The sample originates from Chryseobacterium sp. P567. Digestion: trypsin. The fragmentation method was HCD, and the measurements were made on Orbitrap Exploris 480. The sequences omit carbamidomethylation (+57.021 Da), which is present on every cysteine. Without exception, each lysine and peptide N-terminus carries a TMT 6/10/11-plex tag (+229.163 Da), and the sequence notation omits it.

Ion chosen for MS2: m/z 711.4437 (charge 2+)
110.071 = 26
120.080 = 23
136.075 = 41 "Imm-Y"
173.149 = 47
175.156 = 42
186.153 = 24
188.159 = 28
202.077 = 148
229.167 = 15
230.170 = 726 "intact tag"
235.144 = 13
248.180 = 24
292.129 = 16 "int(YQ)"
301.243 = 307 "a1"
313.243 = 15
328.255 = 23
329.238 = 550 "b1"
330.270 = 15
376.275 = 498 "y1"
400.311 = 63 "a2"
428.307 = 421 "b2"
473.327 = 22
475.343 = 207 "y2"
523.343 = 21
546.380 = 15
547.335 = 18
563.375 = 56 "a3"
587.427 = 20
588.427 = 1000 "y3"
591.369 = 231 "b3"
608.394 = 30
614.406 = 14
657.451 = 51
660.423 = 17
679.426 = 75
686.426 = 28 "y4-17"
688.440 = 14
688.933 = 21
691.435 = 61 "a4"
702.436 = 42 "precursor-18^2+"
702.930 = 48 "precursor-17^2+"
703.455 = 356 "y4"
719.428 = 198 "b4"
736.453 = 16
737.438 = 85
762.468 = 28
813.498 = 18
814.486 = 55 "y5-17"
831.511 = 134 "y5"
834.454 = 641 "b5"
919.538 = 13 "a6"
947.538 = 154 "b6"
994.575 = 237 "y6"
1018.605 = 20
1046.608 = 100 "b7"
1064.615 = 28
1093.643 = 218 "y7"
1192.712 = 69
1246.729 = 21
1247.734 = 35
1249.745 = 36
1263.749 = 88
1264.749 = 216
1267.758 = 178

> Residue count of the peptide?
Number of residues: 8.

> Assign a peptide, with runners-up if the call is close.
VVYQN[+0.9840]LVK
Confidence: firm